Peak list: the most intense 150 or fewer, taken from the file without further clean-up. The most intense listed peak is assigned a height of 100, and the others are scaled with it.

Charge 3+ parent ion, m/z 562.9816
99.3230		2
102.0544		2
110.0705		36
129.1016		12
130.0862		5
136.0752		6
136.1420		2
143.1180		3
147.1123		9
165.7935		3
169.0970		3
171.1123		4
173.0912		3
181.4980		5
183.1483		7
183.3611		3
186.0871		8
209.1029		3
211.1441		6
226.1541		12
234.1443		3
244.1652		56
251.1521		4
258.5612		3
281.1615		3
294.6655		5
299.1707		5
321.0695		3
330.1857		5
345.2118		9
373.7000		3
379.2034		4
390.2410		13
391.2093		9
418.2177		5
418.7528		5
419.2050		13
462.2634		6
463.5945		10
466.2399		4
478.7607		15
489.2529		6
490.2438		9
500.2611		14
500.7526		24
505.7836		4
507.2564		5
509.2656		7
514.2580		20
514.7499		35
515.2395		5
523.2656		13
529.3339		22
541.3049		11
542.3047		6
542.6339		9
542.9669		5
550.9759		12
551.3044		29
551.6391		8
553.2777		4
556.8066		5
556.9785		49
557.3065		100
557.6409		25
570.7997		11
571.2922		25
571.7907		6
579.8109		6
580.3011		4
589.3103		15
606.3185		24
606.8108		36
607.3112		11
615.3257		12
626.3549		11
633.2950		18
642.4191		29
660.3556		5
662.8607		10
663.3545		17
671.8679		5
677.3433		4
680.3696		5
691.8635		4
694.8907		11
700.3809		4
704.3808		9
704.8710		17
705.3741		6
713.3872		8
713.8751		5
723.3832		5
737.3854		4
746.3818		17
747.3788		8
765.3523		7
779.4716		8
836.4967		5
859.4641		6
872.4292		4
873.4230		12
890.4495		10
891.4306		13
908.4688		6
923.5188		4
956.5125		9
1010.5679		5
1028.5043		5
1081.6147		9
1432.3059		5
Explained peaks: y1 +K (147.1123); y2 +P (244.1652); y3 +T (345.2118); y5 +AL (529.3339); y6 +L (642.4191); y7 +H (779.4716); y7²⁺ (390.2410); y8 +G (836.4967); y8²⁺ (418.7528); y9 +S (923.5188); y9²⁺ (462.2634); y10 +S (1010.5679); y10²⁺ (505.7836); y11 +A (1081.6147); y11²⁺ (541.3049); y13²⁺ +AV (626.3549); y14²⁺ +H (694.8907); y14³⁺ (463.5945); b2 +QG (186.0871); b3 +L (299.1707); b10 (908.4688); b11²⁺ +H (523.2656); b12²⁺ +L (579.8109); b13²⁺ +A (615.3257); b14²⁺ +L (671.8679); y1-H2O (129.1016); y1-NH3 (130.0862); y2-H2O (226.1541); b3-H2O (281.1615); b4-H2O (418.2177); b4-NH3 (419.2050); b5-H2O (489.2529); b5-NH3 (490.2438); b6-NH3 (589.3103); b6-H2O²⁺ (294.6655); b7-NH3 (660.3556); b7-H2O²⁺ (330.1857); b8-H2O (746.3818); b8-H2O²⁺ (373.7000); b10-H2O (890.4495); b10-NH3 (891.4306); b11-NH3 (1028.5043); b11-H2O²⁺ (514.2580); b11-NH3²⁺ (514.7499); b12-H2O²⁺ (570.7997); b12-NH3²⁺ (571.2922); b13-H2O²⁺ (606.3185); b13-NH3²⁺ (606.8108); b14-H2O²⁺ (662.8607); b14-NH3²⁺ (663.3545); b15-H2O²⁺ (713.3872); b15-NH3²⁺ (713.8751); parent-H2O³⁺ (556.9785); parent-NH3³⁺ (557.3065); internal GL-CO (143.1180); internal GL (171.1123); internal HA (209.1029); internal LH (251.1521); H immonium (110.0705); parent-NH3³⁺ 13C (557.6409); b12-NH3²⁺ 13C (571.7907); b13-NH3²⁺ 13C (607.3112); b8-H2O 13C (747.3788)
Matches: {"QGLHAVASSGHLALTPK": 0.99}
Mods: none
Chemical formula: C74H123N23O22
Precursor error: +1.0 ppm
Share of listed intensity explained: 72%
Backbone bonds with an ion: 14 of 16
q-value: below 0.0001
Source protein: Cytochrome p450 superfamily protein (TGME49_315770, S8EQL7)
Measured neutral mass: 1685.923 Da
Order taken from the database: Q1-G2, A5-V6

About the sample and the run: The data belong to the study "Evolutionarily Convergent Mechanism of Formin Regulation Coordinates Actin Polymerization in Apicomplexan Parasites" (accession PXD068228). The sample was prepared from Toxoplasma gondii ME49. The sample: strain: ME49; extract: in-gel tryptic digest. The digesting enzyme was trypsin. What were the spectra measured on? Orbitrap Eclipse.